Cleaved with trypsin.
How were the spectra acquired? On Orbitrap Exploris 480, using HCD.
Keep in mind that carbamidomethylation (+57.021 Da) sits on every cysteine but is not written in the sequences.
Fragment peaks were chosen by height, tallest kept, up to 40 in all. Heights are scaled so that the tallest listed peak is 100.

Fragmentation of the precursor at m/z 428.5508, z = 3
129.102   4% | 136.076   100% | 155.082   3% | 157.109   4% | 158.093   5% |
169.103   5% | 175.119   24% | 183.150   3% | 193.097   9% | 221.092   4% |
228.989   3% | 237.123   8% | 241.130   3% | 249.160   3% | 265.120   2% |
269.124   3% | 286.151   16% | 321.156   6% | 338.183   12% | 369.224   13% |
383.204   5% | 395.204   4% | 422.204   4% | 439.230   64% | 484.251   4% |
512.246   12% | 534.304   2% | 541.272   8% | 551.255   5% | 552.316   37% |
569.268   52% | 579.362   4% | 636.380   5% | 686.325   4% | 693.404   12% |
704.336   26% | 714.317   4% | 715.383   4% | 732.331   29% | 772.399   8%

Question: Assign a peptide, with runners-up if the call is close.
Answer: REPEGYITYR (prob. 0.99)

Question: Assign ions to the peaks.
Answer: 136.08: Y immonium; 157.11: y(1)-H2O; 158.09: y(1)-NH3; 175.12: y(1); 193.10: internal-GY-CO; 221.09: internal-GY; 237.12: internal-TY-CO; 265.12: internal-TY; 269.12: b(2)-NH3; 286.15: b(2); 321.16: y(2)-NH3; 338.18: y(2); 383.20: b(3); 422.20: y(3)-NH3; 439.23: y(3); 484.25: a(4); 512.25: b(4); 534.30: y(4)-H2O; 541.27: a(5); 551.26: b(5)-H2O; 552.32: y(4); 569.27: b(5); 704.34: a(6); 714.32: b(6)-H2O; 715.38: y(5); 732.33: b(6); 772.40: y(6)

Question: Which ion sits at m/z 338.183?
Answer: That peak, m/z 338.183, is y(2): the last 2 residues (YR), charge 1+.

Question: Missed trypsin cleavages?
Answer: Yes: after R1 (1 in all).

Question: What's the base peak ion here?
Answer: The peak at m/z 136.076 belongs to Y immonium, i.e. the immonium ion of tyrosine.

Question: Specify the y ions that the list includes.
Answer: y1, y2, y3, y4, y5 and y6.